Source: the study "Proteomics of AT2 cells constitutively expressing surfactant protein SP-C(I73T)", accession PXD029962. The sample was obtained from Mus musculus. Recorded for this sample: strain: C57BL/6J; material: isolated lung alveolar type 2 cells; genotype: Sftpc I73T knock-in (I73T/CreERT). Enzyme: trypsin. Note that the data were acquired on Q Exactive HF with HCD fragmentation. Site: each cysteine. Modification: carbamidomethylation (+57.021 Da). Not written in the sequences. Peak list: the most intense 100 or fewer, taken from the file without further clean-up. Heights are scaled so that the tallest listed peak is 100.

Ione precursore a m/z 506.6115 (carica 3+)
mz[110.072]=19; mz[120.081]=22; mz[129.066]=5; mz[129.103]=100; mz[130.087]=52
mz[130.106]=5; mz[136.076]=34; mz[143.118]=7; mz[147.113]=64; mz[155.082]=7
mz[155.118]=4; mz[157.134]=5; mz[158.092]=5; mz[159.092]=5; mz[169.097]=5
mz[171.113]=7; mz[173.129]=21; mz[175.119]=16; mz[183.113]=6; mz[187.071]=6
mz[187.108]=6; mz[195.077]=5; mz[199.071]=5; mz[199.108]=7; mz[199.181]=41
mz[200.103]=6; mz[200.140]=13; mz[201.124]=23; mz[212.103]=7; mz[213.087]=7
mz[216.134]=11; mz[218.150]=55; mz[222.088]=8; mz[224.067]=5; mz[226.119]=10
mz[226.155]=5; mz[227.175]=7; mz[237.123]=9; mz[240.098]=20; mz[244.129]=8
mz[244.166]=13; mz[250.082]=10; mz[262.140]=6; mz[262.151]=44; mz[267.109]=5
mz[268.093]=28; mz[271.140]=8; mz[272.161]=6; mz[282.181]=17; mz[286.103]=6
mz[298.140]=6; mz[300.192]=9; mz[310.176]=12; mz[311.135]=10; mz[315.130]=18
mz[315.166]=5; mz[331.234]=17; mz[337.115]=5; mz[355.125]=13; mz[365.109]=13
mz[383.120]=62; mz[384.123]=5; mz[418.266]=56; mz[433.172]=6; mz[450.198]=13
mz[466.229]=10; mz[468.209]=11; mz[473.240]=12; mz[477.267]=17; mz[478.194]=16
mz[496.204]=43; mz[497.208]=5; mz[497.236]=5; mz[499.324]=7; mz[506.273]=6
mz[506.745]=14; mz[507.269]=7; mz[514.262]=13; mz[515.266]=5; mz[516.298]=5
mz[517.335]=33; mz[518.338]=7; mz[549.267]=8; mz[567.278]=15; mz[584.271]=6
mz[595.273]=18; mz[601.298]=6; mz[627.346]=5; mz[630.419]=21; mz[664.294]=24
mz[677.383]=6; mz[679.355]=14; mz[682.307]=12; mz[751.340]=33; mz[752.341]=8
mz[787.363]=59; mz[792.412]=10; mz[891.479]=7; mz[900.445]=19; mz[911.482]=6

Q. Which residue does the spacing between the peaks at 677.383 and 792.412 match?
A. The spacing of 115.029 matches aspartate (D), whose residue mass is 115.027.

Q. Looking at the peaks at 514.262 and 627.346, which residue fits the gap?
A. Spacing 113.084 -> leucine or isoleucine (L/I), residue mass 113.084.

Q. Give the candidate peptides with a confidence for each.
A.
* DKAQAIVDSISKDK [confident]

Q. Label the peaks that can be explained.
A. 147.113 y(1), 262.140 y(2), 477.267 y(4), 677.383 y(6), 792.412 y(7), 891.479 y(8), 244.129 b(2), 315.166 b(3), 514.262 b(5), 627.346 b(6), 129.103 y(1)-18, 130.087 y(1)-17, 187.108 y(3)-17^2, 226.119 b(2)-18, 298.140 b(3)-17, 497.236 b(5)-17, 216.134 a(2), 130.106 y(1)-18 M+1, 515.266 b(5) M+1

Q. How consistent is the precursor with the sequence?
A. +2.0 ppm, based on a calculated m/z of 506.6105.

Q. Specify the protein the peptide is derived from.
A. Dynein axonemal heavy chain 5 (Dnah5, Q8VHE6), residues 3261 to 3274.

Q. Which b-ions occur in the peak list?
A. b2, b3, b5 and b6.